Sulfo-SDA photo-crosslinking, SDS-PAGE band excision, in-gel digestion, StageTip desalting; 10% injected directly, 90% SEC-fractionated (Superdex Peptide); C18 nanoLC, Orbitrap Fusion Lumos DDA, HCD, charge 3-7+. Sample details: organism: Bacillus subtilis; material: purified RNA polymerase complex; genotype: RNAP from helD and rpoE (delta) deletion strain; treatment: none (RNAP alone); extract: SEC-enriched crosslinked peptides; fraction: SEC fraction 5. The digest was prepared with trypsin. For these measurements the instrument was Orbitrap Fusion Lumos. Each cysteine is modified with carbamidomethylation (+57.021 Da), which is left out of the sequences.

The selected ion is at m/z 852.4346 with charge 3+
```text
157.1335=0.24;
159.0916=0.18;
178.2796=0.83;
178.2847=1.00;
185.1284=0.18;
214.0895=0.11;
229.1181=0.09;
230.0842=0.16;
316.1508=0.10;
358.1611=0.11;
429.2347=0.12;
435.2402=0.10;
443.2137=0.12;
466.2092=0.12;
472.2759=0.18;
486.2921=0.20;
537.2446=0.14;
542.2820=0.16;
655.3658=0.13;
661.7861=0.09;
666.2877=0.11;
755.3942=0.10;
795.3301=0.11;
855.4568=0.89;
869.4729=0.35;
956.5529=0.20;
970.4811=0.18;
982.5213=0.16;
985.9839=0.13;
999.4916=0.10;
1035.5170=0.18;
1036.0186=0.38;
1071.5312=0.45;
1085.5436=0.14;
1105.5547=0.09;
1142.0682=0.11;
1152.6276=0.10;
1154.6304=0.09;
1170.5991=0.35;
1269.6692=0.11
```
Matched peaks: 157.1335 (a2), 185.1284 (b2), 316.1508 (int(VTD)), 358.1611 (int(EEV)), 443.2137 (b4), 486.2921 (y4), 542.2820 (b5), 655.3658 (b6), 855.4568 (y8), 970.4811 (y9), 1071.5312 (y10), 1105.5547 (b10-H2O), 1170.5991 (y11), 1269.6692 (y12)
Best match: ALEEVIYFASYVVTDPGNTPLEK, very likely, 90%
Molecular formula: C118H179N25O38
Theoretical neutral mass: 2554.2843 Da
Precursor mass error: -0.9 ppm
Explained intensity: 38%
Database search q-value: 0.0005
Precursor neutral mass: 2554.282 Da
Order taken from the database: A1-L2, Y7-Y11, P16-T19, P20-K23